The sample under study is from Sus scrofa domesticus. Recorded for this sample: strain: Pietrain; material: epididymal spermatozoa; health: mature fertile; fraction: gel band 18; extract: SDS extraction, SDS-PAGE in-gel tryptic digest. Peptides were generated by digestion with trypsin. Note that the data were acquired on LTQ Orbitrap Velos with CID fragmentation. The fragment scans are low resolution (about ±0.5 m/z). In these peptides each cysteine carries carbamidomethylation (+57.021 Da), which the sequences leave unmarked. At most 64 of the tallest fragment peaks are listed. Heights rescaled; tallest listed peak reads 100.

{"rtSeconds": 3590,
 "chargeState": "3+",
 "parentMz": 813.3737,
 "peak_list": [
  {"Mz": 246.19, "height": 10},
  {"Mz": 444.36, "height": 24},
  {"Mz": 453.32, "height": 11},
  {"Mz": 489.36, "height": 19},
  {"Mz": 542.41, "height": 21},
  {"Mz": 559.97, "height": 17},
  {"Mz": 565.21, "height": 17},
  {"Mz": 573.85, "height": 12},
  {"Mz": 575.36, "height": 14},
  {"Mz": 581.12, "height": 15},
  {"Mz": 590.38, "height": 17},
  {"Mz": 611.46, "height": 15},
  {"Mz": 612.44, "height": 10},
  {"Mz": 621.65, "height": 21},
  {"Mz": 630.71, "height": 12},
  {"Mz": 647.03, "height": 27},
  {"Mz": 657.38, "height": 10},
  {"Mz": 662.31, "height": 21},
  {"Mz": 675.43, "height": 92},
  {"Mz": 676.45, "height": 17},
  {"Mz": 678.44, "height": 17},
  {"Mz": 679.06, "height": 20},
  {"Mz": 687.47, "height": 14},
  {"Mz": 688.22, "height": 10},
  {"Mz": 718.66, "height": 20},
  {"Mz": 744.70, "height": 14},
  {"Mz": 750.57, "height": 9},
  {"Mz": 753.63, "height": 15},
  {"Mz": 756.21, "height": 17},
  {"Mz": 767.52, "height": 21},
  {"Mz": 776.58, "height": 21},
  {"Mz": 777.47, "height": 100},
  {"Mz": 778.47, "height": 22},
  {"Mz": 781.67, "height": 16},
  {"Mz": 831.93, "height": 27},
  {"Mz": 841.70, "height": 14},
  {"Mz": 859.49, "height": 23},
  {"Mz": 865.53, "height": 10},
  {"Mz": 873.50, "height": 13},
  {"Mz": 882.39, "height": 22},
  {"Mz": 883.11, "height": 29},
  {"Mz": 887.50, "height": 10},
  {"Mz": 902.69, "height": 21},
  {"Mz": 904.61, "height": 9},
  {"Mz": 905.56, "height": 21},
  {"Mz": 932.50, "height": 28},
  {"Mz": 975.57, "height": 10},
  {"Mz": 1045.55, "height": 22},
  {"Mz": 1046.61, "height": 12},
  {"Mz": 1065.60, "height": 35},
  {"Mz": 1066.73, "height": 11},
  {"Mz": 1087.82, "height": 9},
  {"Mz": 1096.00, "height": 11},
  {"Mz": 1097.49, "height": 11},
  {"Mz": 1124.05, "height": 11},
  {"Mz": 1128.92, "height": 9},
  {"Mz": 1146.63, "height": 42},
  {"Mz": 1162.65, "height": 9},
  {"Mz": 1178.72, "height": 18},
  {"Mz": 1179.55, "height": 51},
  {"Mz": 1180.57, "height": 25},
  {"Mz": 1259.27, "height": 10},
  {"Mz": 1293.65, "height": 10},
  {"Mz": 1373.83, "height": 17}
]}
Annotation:
246.19  y2
575.36  y5
662.31  y6
777.47  y7
905.56  y8
453.32  y8^2
1065.60  y9
1179.55  y10
590.38  y10^2
647.03  y11^2
882.39  y15^2
975.57  y16^2
489.36  b5
675.43  b6
859.49  b8
1045.55  b9
1146.63  b10
573.85  b10^2
630.71  b11^2
1373.83  b12
687.47  b12^2
767.52  b13^2
932.50  b16^2
887.50  y8-H2O
657.38  b6-H2O
678.44  b12-H2O^2
676.45  b6 M+1
778.47  y7 M+1
1046.61  b9 M+1
1066.73  y9 M+1
1180.57  y10 M+1
Sequence: RGM[+15.9949]GAWPSWTLNCQN[+0.9840]SDTLAR
ID confidence: 0.55
Competing matches: RGM[+15.9949]GAWPSWTLNCQ[+0.9840]NSDTLAR, 0.40
From protein: Lysozyme like 4 (LYZL4, A0A8D1GZ77)
Location: 118-138
Organism: Sus scrofa